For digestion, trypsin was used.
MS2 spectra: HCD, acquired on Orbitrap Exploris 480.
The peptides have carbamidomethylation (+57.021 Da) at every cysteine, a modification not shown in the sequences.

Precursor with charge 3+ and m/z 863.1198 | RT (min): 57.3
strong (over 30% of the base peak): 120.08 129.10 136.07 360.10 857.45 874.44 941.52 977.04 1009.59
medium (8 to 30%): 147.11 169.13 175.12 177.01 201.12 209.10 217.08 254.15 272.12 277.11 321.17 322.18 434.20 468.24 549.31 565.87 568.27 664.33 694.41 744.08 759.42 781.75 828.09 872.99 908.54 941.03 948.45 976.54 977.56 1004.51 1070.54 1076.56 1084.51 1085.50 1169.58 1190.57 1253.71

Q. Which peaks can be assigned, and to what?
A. F immonium at 120.08, y1-H2O at 129.10, Y immonium at 136.07, y1 at 147.11, internal AH at 209.10, a2 at 217.08, y3 at 321.17, internal IAH at 322.18, b3 at 360.10, y4 at 468.24, y6 at 694.41, y14^2 at 759.42, y8 at 908.54, y17^2 at 941.03, y17^2+i at 941.52, y18^2 at 976.54, y18^2+i at 977.04, b10 at 1169.58

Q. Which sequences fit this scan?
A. DEDYIAHLLVANSHTTLLLFSSK
Assignment confidence: very strong, 99%
Could also be: none in contention